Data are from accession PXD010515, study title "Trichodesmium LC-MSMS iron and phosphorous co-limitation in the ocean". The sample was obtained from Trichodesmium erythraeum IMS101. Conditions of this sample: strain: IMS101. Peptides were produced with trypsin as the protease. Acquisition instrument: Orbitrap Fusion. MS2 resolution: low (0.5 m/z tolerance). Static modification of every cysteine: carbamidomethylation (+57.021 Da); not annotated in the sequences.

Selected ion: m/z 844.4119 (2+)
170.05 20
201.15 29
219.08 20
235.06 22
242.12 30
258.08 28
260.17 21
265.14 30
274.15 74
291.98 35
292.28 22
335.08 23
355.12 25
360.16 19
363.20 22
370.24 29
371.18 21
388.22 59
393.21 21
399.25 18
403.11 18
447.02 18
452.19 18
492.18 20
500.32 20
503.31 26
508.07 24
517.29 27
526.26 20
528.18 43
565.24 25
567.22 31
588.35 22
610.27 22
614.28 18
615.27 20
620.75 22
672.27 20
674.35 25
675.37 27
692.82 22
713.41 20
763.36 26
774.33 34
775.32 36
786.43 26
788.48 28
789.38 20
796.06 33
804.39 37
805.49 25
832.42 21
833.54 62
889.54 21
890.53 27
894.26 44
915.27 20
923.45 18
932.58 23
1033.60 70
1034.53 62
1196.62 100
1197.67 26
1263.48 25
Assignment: GSFAEYTQESSIQIK (confidence 0.99)
Modifications: none; Molecular formula: C74H114N18O27; Theoretical neutral mass: 1686.8101 Da; Error: -0.5 ppm; Matched intensity: 37%; Bonds covered: 10 of 14; From protein: Uncharacterized protein (Tery_1021, Q117C7); Position in protein: 3-17; Organism: Trichodesmium erythraeum; Stretches of unproven order: G1-F3, S11-I12, I14-K15
Peak annotations: y10 = 1196.62; b3-H2O = 274.15; y9 = 1033.60; y3 = 388.22; y7 = 804.39; b3 = 291.98; y2-H2O = 242.12; y3-H2O = 370.24; y9++ = 517.29; y6 = 675.37; y10 M+1 = 1197.67; y7-H2O = 786.43; y7 M+1 = 805.49; y8 = 932.58; a4 = 335.08; y5 = 588.35; b4 = 363.20; y2 = 260.17; b5 = 492.18